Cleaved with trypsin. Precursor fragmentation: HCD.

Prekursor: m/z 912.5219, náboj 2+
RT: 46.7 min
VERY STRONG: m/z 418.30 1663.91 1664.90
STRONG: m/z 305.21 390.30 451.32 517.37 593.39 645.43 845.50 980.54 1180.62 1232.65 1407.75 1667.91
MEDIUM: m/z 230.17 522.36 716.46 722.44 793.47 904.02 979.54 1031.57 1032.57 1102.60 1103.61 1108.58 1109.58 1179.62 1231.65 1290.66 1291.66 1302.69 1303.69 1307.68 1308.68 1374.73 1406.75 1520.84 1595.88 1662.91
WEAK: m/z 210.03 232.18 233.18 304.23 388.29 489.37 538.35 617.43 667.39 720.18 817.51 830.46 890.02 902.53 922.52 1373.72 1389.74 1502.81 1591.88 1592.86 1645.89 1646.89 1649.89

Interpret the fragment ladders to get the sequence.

The precursor, m/z 912.5219 with charge state 2+, has neutral mass 1823.029 Da.

y ladder as read from the C-terminus, with water plus a proton (19.018) as the base:
y1 451.32: +432.30 = K(+304.21)
y2 522.36: +71.04 = A
y3 593.39: +71.03 = A
y4 722.44: +129.05 = E
y5 793.47: +71.03 = A
y6 922.52: +129.05 = E
y7 979.54: +57.02 = G
y8 1108.58: +129.04 = E
y9 1179.62: +71.04 = A
y10 1307.68: +128.06 = Q
y11 1406.75: +99.07 = V
From the last y ion to the intact peptide (MH+): 417.29 = L/I with the terminal +304.21

Beginning at a proton (1.007), read the b ions from the N-terminus:
b1 418.30: +417.29 = L/I with the terminal +304.21
b2 517.37: +99.07 = V
b3 645.43: +128.06 = Q
b4 716.46: +71.03 = A
b5 845.50: +129.04 = E
b6 902.53: +57.03 = G
b7 1031.57: +129.04 = E
b8 1102.60: +71.03 = A
b9 1231.65: +129.05 = E
b10 1302.69: +71.04 = A
b11 1373.72: +71.03 = A
Remaining mass between the last b ion and MH+ - H2O: 432.31 = K(+304.21)

It matches (+304.21)-IVQAEGEAEAAK(+304.21), which is 1823.029 Da by calculation. Note that the steps do not separate L from I.

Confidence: 0.99
Fragment matches: 305.21 is tag ion, 390.30 is a1, 418.30 is b1, 451.32 is y1, 489.37 is a2, 517.37 is b2, 522.36 is y2, 593.39 is y3, 617.43 is a3, 645.43 is b3, 716.46 is b4, 722.44 is y4, 793.47 is y5, 817.51 is a5, 845.50 is b5, 902.53 is b6, 922.52 is y6, 979.54 is y7, 980.54 is y7 isotope, 1031.57 is b7, 1102.60 is b8, 1108.58 is y8, 1179.62 is y9, 1231.65 is b9, 1302.69 is b10, 1307.68 is y10, 1373.72 is b11, 1406.75 is y11